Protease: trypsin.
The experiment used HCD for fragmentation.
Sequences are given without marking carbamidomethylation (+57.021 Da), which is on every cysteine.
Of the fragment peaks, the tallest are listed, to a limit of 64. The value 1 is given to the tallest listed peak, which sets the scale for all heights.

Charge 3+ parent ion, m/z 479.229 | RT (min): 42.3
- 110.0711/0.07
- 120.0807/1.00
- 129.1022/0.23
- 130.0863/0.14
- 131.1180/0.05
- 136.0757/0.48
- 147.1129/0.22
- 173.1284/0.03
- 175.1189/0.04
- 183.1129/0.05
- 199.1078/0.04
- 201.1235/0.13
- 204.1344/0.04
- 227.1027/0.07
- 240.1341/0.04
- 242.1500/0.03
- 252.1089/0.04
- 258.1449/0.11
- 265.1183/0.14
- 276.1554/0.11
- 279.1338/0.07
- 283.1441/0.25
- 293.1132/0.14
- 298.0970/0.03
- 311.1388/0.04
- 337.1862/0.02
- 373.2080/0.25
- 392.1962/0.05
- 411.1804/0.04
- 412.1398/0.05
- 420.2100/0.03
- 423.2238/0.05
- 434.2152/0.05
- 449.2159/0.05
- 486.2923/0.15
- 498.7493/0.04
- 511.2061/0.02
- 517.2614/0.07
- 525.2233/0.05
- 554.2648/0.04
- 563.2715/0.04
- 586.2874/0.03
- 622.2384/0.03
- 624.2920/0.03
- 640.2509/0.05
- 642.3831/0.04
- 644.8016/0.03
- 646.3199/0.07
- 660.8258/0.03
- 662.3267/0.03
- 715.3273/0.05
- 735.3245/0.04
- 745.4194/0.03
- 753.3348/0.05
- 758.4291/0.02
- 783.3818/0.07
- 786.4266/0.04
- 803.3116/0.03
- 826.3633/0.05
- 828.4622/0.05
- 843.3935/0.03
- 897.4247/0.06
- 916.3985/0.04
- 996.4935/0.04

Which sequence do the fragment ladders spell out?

In neutral form, the 3+ precursor at m/z 479.229 has a mass of 1434.665 Da.

y series, read from the C-terminus, beginning at water plus a proton (19.018):
y1 147.1129: +128.0951 = K
y2 276.1554: +129.0425 = E
y3 373.2080: +97.0526 = P
y4 486.2923: +113.0843 = L/I
y5 646.3199: +160.0276 = C(+57.02)
y6 783.3818: +137.0619 = H
y7 897.4247: +114.0429 = N
y8 996.4935: +99.0688 = V
Gap from the last y ion to MH+: 439.18 = a gap that this step does not resolve

These singly charged ions give only part of the sequence: [439.18]VNHCLPEK. L = Leu or Ile.

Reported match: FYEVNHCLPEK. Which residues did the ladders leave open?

The gap of 439.18 is FYE, calculated 439.174.
The whole peptide comes to 1434.660 Da, against 1434.665 measured.

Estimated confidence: firm, 99%
Labelled peaks: 147.11 is y1 | 276.16 is y2 | 373.21 is y3 | 486.29 is y4 | 646.32 is y5 | 783.38 is y6 | 392.20 is y6++ | 897.42 is y7 | 449.22 is y7++ | 996.49 is y8 | 498.75 is y8++ | 563.27 is y9++ | 644.80 is y10++ | 311.14 is b2 | 129.10 is y1-H2O | 130.09 is y1-NH3 | 258.14 is y2-H2O | 554.26 is y9-H2O++ | 283.14 is a2 | 199.11 is internal-PE-CO | 227.10 is internal-PE | 252.11 is internal-NH | 265.12 is internal-YE-CO | 293.11 is internal-YE | 298.10 is internal-HC | 411.18 is internal-HCL | 412.14 is internal-NHC | 511.21 is internal-VNHC | 525.22 is internal-NHCL | 110.07 is imm H | 120.08 is imm F | 136.08 is imm Y